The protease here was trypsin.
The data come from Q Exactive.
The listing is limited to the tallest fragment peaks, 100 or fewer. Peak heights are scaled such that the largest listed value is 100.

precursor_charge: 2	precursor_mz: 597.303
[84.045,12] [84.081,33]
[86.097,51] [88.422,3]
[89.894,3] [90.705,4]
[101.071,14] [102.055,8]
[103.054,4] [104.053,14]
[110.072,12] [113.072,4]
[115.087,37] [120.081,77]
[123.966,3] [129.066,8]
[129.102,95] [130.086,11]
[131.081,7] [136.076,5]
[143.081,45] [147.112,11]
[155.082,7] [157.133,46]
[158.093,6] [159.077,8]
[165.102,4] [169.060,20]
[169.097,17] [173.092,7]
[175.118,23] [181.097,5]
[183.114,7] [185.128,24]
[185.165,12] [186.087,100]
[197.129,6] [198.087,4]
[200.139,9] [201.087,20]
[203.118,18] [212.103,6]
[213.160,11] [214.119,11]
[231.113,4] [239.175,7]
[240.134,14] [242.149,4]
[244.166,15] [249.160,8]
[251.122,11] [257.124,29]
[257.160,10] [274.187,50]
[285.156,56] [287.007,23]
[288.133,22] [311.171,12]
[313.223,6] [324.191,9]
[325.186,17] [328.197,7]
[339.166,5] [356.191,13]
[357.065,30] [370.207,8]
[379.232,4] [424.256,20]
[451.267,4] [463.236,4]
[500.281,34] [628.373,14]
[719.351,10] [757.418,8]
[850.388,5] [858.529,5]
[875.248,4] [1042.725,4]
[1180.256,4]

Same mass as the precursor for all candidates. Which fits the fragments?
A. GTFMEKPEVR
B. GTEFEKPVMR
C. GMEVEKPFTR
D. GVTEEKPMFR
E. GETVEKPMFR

Option A, GTFMEKPEVR.

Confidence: 0.99
Fragment assignments: y1 (175.118) | y2 (274.187) | y4 (500.281) | y5 (628.373) | y6 (757.418) | b2 (159.077) | y1-NH3 (158.093) | y2-NH3 (257.160) | y6-H2O(2+) (370.207) | b3-H2O (288.133) | a2 (131.081) | immonium E-H2O (84.045) | immonium K-NH3 (84.081) | immonium E (102.055) | immonium M (104.053) | immonium F (120.081)